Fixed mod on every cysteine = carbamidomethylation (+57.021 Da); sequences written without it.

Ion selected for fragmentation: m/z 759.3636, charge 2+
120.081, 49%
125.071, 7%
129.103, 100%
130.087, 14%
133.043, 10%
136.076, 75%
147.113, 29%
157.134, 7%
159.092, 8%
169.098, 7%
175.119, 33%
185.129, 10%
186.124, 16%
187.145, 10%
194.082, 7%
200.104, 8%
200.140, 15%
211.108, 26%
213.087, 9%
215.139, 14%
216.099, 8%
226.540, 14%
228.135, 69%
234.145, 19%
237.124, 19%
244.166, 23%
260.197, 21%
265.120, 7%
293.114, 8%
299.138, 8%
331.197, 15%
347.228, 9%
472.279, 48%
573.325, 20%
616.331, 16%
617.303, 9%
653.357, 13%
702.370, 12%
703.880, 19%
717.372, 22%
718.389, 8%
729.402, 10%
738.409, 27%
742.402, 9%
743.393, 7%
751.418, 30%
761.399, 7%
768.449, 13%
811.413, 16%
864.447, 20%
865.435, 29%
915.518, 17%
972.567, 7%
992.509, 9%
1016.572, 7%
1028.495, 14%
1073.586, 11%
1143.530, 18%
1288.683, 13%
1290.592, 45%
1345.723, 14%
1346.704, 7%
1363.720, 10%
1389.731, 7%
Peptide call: VQFDYYETPDLK (confidence 0.99)
Elemental formula: C71H100N14O23; Calculated mass: 1516.7086 Da; Precursor error: +2.7 ppm; Explained intensity: 51%; Bonds covered: 9 of 11; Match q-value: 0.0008; From protein: Periplasmic protein involved in polysaccharide export (Ferpe_0100, H9U9R9); Taxon: Fervidobacterium pennivorans; Observed mass: 1516.713 Da; Order taken from the database: V1-Q2, P9-D10
Explained peaks:
129.10 → y1-H2O
136.08 → immonium Y
228.14 → b2
120.08 → immonium F
472.28 → y4
1290.59 → y10
147.11 → y1
865.44 → y7
211.11 → b2-NH3
260.20 → y2
573.33 → y5
1143.53 → y9
200.14 → a2
1028.50 → y8
130.09 → y1-NH3
702.37 → y6
213.09 → int PD
293.11 → int YE
265.12 → int YE-CO

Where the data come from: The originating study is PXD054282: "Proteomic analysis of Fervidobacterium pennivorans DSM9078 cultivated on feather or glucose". The sample under study is from Fervidobacterium pennivorans DSM 9078. Experimental condition: strain: DSM 9078; genome: CP003260. Proteolytic enzyme: trypsin. Instrument | Orbitrap Exploris 480.